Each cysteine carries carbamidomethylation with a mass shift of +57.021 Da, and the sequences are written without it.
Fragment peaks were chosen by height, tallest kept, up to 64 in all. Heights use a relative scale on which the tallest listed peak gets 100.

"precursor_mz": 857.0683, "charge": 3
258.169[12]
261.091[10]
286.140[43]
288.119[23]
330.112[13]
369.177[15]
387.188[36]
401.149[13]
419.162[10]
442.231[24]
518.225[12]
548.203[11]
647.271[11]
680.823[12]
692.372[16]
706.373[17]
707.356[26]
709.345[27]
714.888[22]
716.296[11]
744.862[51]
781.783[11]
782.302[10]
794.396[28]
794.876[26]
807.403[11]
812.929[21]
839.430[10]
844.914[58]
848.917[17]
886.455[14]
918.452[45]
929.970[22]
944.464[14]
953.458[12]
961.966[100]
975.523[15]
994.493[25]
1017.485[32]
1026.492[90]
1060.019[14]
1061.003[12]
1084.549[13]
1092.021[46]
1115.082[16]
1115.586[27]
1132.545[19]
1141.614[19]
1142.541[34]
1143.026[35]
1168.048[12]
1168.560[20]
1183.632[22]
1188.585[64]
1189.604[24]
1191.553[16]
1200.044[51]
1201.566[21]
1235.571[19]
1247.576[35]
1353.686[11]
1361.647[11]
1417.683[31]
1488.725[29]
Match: VADTMESFTVAGIDSTHDEM(ox)LRK
Confidence in the match: 0.99
Close rivals: none
Modified residues: oxidation on M20; Elemental formula: C107H173N29O40S2; Theoretical neutral mass: 2568.1836 Da; Mass error: -0.2 ppm; Bonds covered: 17 of 22; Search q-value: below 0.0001; Neutral mass: 2568.183 Da
Fragment ions:
int ME 261.091
b3 286.140
int ADT 288.119
b4-H2O 369.177
b4 387.188
int ADTM 419.162
b5 518.225
b6 647.271
y11++ 680.823
y5 692.372
y12++ 709.345
b7-H2O 716.296
y13++ 744.862
y14++ 794.396
y6 807.403
y15++ 844.914
y16-CH4SO++ 886.455
y16++ 918.452
y17-CH4SO++ 929.970
y7 944.464
y17-NH3++ 953.458
y17++ 961.966
y18-CH4SO++ 994.493
y18-H2O++ 1017.485
y18++ 1026.492
y19-CH4SO++ 1060.019
y19++ 1092.021
y9 1132.545
y20++ 1142.541
y21-CH4SO++ 1168.048
b12-H2O 1191.553
y21++ 1200.044
y22++ 1235.571
y10 1247.576
y12-CH4SO 1353.686
y12 1417.683
y13 1488.725

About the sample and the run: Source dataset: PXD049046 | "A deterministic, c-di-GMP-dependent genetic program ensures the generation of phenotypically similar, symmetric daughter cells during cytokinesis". Sample origin: Myxococcus xanthus. The sample: material: cells; treatment: biotin 100 µM and cephalexin 35 µg/ml; time: 4 h; medium: 1% CTT liquid medium; extract: streptavidin enrichment of biotinylated proteins, on-bead tryptic digest. The protease here was trypsin. Which instrument and fragmentation? Orbitrap Exploris 480 and HCD.